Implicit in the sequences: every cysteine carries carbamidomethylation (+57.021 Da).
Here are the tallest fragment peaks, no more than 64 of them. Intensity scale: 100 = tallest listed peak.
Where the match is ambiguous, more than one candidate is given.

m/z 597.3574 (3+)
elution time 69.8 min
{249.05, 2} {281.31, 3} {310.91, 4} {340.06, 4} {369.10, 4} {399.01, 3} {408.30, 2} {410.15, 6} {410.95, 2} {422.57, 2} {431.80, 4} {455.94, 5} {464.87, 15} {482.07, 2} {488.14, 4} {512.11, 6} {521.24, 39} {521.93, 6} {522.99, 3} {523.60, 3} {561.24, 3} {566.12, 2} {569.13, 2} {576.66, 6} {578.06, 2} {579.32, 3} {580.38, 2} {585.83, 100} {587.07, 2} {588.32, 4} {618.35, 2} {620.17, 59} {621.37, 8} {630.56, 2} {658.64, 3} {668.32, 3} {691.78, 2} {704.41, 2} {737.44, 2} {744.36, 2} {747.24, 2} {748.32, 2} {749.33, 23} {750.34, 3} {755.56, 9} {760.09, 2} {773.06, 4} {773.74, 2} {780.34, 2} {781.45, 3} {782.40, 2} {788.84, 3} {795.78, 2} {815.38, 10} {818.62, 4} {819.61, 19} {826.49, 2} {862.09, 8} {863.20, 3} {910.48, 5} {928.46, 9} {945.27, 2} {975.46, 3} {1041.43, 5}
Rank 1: EIR(+6.02)PALELLEPIEQK(+6.02) (almost certain, 99%)
Elemental formula: C68[13C]12H136N20O25
Calculated mass: 1789.0388 Da
Error: +6.5 ppm
Matched intensity: 68%
Cleavages seen: 7 of 14
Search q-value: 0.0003
From protein: Rab GDP dissociation inhibitor beta (Gdi2, Q61598)
Residues: 365-379
Organism: Mus musculus
Measured neutral mass: 1789.050 Da
Order taken from the database: E1-E7, P11-I12
Matched peaks: 410.15: y3, 410.95: y3 isotope, 431.80: y7++, 464.87: b8++, 488.14: y8++, 521.24: b9++, 585.83: b10++, 620.17: y5, 668.32: b6-H2O, 749.33: y6, 750.34: y6 isotope, 755.56: b13++, 815.38: b7, 819.61: b14++, 910.48: b8-H2O, 928.46: b8, 975.46: y8

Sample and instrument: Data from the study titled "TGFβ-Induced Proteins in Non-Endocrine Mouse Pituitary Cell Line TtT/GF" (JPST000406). The sample is from Mus musculus. Sample conditions: strain: TtT/GF; material: cultured cells; silac mix: vehicle (light) and SB431542 TGFβ receptor I inhibitor (heavy); fraction: fraction 3. The peptides result from digestion with trypsin. The spectra were recorded on LTQ Orbitrap. MS2 resolution: low (0.5 m/z tolerance).